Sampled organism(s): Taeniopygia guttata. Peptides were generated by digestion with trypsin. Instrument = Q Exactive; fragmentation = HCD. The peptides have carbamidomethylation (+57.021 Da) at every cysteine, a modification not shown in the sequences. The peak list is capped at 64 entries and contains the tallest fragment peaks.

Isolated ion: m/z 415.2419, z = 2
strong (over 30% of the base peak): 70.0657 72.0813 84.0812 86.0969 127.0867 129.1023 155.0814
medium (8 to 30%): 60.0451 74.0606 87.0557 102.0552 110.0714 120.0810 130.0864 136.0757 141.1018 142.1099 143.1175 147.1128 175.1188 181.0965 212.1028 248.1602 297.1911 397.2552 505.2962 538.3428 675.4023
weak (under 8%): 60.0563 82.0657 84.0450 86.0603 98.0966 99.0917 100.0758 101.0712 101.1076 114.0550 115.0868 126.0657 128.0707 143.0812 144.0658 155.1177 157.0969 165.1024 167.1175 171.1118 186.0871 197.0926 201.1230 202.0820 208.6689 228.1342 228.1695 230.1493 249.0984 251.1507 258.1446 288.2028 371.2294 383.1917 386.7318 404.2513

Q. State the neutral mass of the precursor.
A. 828.469 Da. Working: subtract the proton mass 1.00728 from the m/z, then multiply by 2.

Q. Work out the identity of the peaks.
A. 147.11 = y1, 248.16 = y2, 404.25 = y4, 505.30 = y5, 675.40 = y7, 386.73 = y8++, 155.08 = b2, 212.10 = b3, 129.10 = y1-H2O, 130.09 = y1-NH3, 230.15 = y2-H2O, 127.09 = a2, 143.12 = internal GL-CO, 157.10 = internal GV, 171.11 = internal GL, 201.12 = internal VT, 258.14 = internal TGV, 371.23 = internal LTGV, 70.07 = Imm-P, 72.08 = Imm-V, 74.06 = Imm-T, 84.08 = Imm-K-NH3, 86.10 = Imm-L/I, 101.11 = Imm-K

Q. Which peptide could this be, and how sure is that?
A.
1) GPGLTGVTK (prob. 99%)

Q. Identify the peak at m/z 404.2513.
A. The ion at m/z 404.2513 is y4, corresponding to the last 4 residues (GVTK), charge 1+.

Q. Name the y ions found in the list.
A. y1, y2, y4, y5, y7 and y8.